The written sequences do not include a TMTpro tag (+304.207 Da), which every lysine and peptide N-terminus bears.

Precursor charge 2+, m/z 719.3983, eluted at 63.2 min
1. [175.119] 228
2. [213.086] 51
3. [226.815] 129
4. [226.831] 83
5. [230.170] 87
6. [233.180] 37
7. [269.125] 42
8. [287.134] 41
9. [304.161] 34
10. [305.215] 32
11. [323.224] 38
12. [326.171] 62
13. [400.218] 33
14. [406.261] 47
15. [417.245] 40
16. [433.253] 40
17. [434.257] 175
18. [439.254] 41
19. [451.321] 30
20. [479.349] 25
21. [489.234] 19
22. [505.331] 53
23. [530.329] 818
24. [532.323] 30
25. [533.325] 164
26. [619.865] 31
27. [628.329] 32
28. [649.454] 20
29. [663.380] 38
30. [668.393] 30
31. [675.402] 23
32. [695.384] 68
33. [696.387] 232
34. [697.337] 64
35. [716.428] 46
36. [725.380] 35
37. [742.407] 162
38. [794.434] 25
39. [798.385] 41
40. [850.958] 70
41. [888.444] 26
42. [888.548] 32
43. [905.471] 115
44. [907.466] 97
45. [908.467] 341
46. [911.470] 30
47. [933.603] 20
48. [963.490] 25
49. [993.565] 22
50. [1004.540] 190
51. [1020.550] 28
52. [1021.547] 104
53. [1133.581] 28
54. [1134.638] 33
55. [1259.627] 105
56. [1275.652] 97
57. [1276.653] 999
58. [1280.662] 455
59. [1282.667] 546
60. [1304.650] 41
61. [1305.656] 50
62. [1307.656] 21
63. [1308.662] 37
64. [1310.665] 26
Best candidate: EVYPDIIER
Probability: 0.99
Competing matches: -
PTMs: only the fixed ones
Calculated monoisotopic mass: 1436.7836 Da
Explained intensity: 46%
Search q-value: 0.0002
Protein match: Protein phosphatase (Bd0397, Q6MQR3)
Protein positions: 184-192
Precursor neutral mass: 1436.782 Da
Peak annotations: y1 (175.119), y2 (304.161), y3 (417.245), y4 (530.329), y6 (742.407), y7 (905.471), y8 (1004.540), b1 (434.257), b2 (533.325), b3 (696.387), b5 (908.467), b6 (1021.547), b7 (1134.638), y2-NH3 (287.134), y3-NH3 (400.218), y5-NH3 (628.329), y6-NH3 (725.380), y7-NH3 (888.444), a1 (406.261), a2 (505.331), a3 (668.393), int(PD) (213.086), int(PDI) (326.171), int(PDII) (439.254), int(YPDI) (489.234), tag ion (305.215)

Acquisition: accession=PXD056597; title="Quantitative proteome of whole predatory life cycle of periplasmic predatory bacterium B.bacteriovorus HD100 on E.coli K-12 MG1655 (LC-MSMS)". Sample: Bdellovibrio bacteriovorus HD100. Experimental condition: strain: HD100 and K-12 MG1655; material: cell pellet; genotype: wild type; medium: Ca/HEPES buffer. enzyme=trypsin. Which instrument? Orbitrap Fusion Lumos.